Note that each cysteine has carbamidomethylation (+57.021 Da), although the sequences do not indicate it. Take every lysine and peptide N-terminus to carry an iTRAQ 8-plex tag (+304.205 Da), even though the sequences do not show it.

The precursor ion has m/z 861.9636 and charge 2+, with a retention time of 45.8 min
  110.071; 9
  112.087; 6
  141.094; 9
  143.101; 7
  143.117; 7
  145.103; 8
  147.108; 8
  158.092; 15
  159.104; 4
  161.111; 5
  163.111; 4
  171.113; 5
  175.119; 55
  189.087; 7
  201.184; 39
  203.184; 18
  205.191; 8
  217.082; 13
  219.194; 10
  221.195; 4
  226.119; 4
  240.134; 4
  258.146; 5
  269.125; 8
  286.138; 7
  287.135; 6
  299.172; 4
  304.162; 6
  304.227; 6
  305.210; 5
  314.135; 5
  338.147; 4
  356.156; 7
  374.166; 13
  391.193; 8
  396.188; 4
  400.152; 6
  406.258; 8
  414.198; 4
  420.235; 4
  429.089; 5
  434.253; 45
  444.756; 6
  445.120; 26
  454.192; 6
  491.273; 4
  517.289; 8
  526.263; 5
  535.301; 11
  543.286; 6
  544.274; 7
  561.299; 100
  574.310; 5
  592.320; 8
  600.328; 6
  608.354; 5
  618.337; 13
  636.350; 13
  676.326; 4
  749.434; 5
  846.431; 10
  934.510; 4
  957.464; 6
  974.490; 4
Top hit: ETTIQGLDGLSER (99%)
Mods: only the fixed ones | Chemical formula: C65[13C]7H123N20[15N]O27 | Theoretical neutral mass: 1721.9102 Da | Precursor mass error: +1.4 ppm | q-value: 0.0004 | Order taken from the database: G9-L10
Peaks accounted for:
  110.071; 9 "unassigned"
  112.087; 6 "immonium R-NH3"
  141.094; 9 "unassigned"
  143.101; 7 "unassigned"
  143.117; 7 "GL-CO internal"
  145.103; 8 "unassigned"
  147.108; 8 "unassigned"
  158.092; 15 "y1-NH3"
  159.104; 4 "unassigned"
  161.111; 5 "unassigned"
  163.111; 4 "unassigned"
  171.113; 5 "GL internal"
  175.119; 55 "y1"
  189.087; 7 "SE-CO internal"
  201.184; 39 "unassigned"
  203.184; 18 "unassigned"
  205.191; 8 "unassigned"
  217.082; 13 "SE internal"
  219.194; 10 "unassigned"
  221.195; 4 "unassigned"
  226.119; 4 "unassigned"
  240.134; 4 "GLS-H2O internal"
  258.146; 5 "GLS internal"
  269.125; 8 "unassigned"
  286.138; 7 "GLD internal"
  287.135; 6 "y2-NH3"
  299.172; 4 "IQG internal"
  304.162; 6 "y2"
  304.227; 6 "unassigned"
  305.210; 5 "intact tag"
  314.135; 5 "unassigned"
  338.147; 4 "unassigned"
  356.156; 7 "unassigned"
  374.166; 13 "y3-NH3"
  391.193; 8 "y3"
  396.188; 4 "unassigned"
  400.152; 6 "unassigned"
  406.258; 8 "a1"
  414.198; 4 "QGLD internal"
  420.235; 4 "unassigned"
  429.089; 5 "unassigned"
  434.253; 45 "b1"
  444.756; 6 "unassigned"
  445.120; 26 "unassigned"
  454.192; 6 "unassigned"
  491.273; 4 "unassigned"
  517.289; 8 "b2-H2O"
  526.263; 5 "unassigned"
  535.301; 11 "b2"
  543.286; 6 "y5-H2O"
  544.274; 7 "unassigned"
  561.299; 100 "y5"
  574.310; 5 "unassigned"
  592.320; 8 "unassigned"
  600.328; 6 "unassigned"
  608.354; 5 "a3"
  618.337; 13 "b3-H2O"
  636.350; 13 "b3"
  676.326; 4 "y6"
  749.434; 5 "b4"
  846.431; 10 "y8"
  934.510; 4 "b6"
  957.464; 6 "y9-NH3"
  974.490; 4 "y9"

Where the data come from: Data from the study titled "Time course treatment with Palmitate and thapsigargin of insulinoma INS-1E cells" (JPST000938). Taxonomy: Rattus rattus. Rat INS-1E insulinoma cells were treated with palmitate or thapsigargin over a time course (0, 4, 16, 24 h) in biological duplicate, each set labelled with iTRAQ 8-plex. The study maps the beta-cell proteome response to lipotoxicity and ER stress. The protease used was trypsin. Acquisition details: instrument LTQ Orbitrap Velos, fragmentation HCD.